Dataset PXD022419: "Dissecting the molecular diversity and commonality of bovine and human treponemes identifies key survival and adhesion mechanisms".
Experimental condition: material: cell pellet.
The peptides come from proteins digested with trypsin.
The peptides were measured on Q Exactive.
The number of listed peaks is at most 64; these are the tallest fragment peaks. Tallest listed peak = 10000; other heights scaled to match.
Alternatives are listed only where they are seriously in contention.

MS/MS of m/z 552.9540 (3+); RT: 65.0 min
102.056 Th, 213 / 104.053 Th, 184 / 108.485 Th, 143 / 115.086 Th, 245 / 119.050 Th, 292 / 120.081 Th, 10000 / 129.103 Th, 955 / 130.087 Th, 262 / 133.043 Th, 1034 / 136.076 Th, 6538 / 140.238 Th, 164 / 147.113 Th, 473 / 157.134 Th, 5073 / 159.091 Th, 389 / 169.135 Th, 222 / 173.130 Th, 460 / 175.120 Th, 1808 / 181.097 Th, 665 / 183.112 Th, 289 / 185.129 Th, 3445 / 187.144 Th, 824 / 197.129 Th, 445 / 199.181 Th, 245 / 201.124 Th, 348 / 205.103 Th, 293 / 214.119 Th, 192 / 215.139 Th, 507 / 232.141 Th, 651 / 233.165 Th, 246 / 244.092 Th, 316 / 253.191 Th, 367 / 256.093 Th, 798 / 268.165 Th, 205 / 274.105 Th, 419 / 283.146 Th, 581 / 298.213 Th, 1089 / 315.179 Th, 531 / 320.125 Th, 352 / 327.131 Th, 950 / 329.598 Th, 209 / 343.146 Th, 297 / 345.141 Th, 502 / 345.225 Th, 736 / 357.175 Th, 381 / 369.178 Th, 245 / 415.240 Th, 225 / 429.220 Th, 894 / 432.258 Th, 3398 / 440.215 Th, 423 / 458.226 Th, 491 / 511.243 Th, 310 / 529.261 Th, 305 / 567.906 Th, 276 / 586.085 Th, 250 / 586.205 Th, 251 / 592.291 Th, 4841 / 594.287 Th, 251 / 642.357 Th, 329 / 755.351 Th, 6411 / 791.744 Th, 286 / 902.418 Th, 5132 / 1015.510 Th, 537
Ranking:
- ALIAGDTLFYC(cam)SIGR 0.99
Modifications: carbamidomethylation on C11; Monoisotopic mass: 1655.8341 Da; Error: +3.6 ppm; Bonds covered: 10 of 14; Measured neutral mass: 1655.840 Da; Residues whose order the peaks leave open: A1-L2, A4-T7
Fragment ions:
* 175.120 = y1
* 232.141 = y2
* 345.225 = y3
* 432.258 = y4
* 592.291 = y5
* 755.351 = y6
* 902.418 = y7
* 1015.510 = y8
* 185.129 = b2
* 298.213 = b3
* 369.178 = y6-H2O 2+
* 157.134 = a2
* 173.130 = internal SI-CO
* 183.112 = internal SI-H2O
* 187.144 = internal TL-CO
* 197.129 = internal TL-H2O
* 201.124 = internal SI
* 215.139 = internal TL
* 244.092 = internal AGD
* 256.093 = internal GDT-H2O
* 274.105 = internal GDT
* 345.141 = internal AGDT
* 357.175 = internal IAGD
* 120.081 = imm F
* 133.043 = imm C(cam)
* 136.076 = imm Y